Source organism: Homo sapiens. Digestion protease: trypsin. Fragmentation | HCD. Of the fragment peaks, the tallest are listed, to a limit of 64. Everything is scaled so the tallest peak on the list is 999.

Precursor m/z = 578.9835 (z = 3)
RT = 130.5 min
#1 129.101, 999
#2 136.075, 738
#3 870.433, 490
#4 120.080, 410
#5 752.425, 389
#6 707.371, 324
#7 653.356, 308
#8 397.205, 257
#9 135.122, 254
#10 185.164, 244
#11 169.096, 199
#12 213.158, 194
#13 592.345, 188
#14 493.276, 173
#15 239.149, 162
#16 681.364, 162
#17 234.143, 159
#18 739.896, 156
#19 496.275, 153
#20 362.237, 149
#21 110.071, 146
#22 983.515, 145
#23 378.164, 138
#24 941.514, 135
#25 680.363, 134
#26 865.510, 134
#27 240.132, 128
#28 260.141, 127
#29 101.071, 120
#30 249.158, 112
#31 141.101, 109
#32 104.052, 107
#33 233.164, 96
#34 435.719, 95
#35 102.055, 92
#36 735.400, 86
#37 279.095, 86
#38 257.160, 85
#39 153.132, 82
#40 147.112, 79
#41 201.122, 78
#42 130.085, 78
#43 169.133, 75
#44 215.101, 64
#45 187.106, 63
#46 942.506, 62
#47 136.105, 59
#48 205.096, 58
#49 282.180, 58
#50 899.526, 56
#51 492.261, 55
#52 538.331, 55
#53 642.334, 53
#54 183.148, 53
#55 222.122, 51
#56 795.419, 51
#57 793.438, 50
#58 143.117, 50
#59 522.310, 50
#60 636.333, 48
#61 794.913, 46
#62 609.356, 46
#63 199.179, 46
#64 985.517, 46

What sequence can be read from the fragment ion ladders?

Precursor m/z 578.9835 at 3+ works out to 1733.929 Da neutral mass.

y series, read from the C-terminus, starting from water plus a proton (19.018):
y1 147.112: +128.094 = K
y2 234.143: +87.031 = S
y3 362.237: +128.094 = K
y4 493.276: +131.039 = M
y5 592.345: +99.069 = V
y6 707.371: +115.026 = D
y7 870.433: +163.062 = Y
y8 983.515: +113.082 = L/I
How far from the last y ion to MH+? 751.42 = a gap, left open

b series, reading in from the N-terminus, initial value a proton (1.007):
b2 257.160: +256.153 = maybe K + Q; order not shown
b? 538.331: +281.171 = a gap, left open
b? 653.356: +115.025 = D
b? 752.425: +99.069 = V
b? 865.510: +113.085 = L/I

Result: <256.153><281.171>DVLYDVMKSK, incomplete where a mass is shown. Any L could be I.

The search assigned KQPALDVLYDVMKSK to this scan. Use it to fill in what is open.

KQ accounts for the 256.153 gap (calc. 256.154).
PAL accounts for the 281.171 gap (calc. 281.174).
Whole peptide: calculated 1733.939 Da, measured 1733.929.

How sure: 99%
Ions assigned: y1+ 147.112 | y2+ 234.143 | y3+ 362.237 | y4+ 493.276 | y5+ 592.345 | y6+ 707.371 | y7+ 870.433 | y7++ 435.719 | y8+ 983.515 | y8++ 492.261 | y13++ 739.896 | b2+ 257.160 | b5+ 538.331 | b6+ 653.356 | b7+ 752.425 | b8+ 865.510 | b14++ 794.913 | y1-H2O+ 129.101 | y1-NH3+ 130.085 | b2-H2O+ 239.149 | b2-NH3+ 240.132 | b2-H2O++ 120.080 | b3-NH3++ 169.096 | b6-NH3+ 636.333 | b7-NH3+ 735.400 | int(VL-CO) 185.164 | int(DV-CO) 187.106 | int(VL) 213.158 | int(DV) 215.101 | int(MK) 260.141 | int(YD) 279.095 | int(PAL) 282.180 | int(YDV) 378.164 | int(PALD) 397.205 | int(PALDV) 496.275 | int(PALDVL) 609.356 | imm Q 101.071 | imm M 104.052 | imm Y 136.075 | b14++ 13C 795.419